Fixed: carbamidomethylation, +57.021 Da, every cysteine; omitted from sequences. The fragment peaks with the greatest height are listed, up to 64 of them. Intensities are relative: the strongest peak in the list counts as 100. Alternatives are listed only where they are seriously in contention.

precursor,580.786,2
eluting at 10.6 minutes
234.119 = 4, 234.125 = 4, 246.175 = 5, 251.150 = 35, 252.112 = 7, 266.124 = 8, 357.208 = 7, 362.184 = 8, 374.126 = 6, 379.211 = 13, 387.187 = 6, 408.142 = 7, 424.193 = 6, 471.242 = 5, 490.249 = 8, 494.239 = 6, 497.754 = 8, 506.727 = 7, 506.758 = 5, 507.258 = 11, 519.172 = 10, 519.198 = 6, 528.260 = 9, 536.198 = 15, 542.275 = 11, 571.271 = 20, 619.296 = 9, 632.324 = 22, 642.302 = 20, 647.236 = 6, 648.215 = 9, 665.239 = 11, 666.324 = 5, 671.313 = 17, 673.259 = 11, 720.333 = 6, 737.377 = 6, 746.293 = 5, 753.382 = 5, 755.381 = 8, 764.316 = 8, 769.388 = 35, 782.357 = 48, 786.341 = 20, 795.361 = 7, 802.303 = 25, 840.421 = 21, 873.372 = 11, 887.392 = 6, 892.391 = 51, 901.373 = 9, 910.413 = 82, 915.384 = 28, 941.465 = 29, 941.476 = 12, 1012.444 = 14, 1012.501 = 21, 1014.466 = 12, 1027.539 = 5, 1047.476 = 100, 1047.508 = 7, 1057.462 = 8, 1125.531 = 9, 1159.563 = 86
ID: LHQYEDEVK (secure)
Modified residues: none
Formula: C51H77N13O18
Calculated monoisotopic mass: 1159.5510 Da
Share of listed intensity explained: 47%
Measured neutral mass: 1159.557 Da
Residues whose order the peaks leave open: none
Peaks accounted for:
b2: 251.150
int HQ: 266.124
y3-H2O: 357.208
b3-NH3: 362.184
b3: 379.211
int YED: 408.142
y4: 490.249
int QYED: 536.198
b4: 542.275
y5: 619.296
b5: 671.313
y6: 782.357
b6: 786.341
a7: 887.392
y7-H2O: 892.391
y7: 910.413
b7: 915.384
b8: 1014.466
y8: 1047.476

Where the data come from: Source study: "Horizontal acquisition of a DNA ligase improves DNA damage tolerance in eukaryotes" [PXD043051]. Taxonomy: Adineta vaga. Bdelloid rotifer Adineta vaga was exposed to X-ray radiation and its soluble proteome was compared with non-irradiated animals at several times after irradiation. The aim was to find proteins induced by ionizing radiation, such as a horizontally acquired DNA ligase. Sample details: material: whole animal soluble protein extract. Proteolytic enzyme: trypsin. Measured on timsTOF Pro.